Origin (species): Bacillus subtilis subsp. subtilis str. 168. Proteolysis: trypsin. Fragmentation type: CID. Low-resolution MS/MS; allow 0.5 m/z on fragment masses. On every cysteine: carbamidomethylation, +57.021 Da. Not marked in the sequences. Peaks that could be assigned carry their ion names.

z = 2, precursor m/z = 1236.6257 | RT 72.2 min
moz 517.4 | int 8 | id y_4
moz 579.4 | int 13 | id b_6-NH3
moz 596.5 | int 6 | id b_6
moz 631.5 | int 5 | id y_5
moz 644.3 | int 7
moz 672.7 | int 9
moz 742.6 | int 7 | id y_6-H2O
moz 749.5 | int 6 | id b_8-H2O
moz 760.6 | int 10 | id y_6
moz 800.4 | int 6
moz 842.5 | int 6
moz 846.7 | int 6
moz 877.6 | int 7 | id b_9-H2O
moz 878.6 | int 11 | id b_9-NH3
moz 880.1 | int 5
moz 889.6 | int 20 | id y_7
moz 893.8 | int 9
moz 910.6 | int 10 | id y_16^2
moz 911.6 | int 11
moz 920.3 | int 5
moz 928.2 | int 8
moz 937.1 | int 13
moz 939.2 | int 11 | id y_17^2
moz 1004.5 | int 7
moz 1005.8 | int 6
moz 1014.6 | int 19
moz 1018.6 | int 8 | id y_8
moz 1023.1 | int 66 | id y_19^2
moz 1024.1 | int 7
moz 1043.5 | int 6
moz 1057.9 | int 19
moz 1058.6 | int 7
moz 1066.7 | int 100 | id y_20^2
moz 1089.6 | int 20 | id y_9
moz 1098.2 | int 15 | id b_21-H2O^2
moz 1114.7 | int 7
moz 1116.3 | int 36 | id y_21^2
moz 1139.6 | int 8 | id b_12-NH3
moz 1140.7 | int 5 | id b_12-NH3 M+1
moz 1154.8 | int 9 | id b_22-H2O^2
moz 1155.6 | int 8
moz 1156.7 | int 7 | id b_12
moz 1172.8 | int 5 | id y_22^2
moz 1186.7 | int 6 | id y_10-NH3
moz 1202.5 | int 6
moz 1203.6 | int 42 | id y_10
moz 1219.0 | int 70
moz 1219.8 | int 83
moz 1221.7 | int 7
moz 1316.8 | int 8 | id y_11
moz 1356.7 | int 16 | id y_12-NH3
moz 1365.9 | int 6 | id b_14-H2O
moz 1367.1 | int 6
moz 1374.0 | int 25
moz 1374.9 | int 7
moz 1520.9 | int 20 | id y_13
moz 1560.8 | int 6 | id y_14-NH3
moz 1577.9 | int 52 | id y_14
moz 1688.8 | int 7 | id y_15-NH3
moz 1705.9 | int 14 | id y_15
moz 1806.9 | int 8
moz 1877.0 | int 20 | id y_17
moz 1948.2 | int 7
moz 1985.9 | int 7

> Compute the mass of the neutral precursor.
Mass (neutral) 2471.237 Da, computed as (m/z − 1.00728) × 2.

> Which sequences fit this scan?
1. QLVSPAGNQGFGLNAEEENKEIK	99%

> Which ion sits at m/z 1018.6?
The ion y_8 gives the peak at m/z 1018.6; it corresponds to the last 8 residues (EEENKEIK), charge 1+.

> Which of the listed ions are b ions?
b6 and b12.

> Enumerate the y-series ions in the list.
y4, y5, y6, y7, y8, y9, y10, y11, y13, y14, y15, y16, y17, y19, y20, y21 and y22.

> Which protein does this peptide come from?
Aconitate hydratase A (citB, P09339), residues 404 to 426.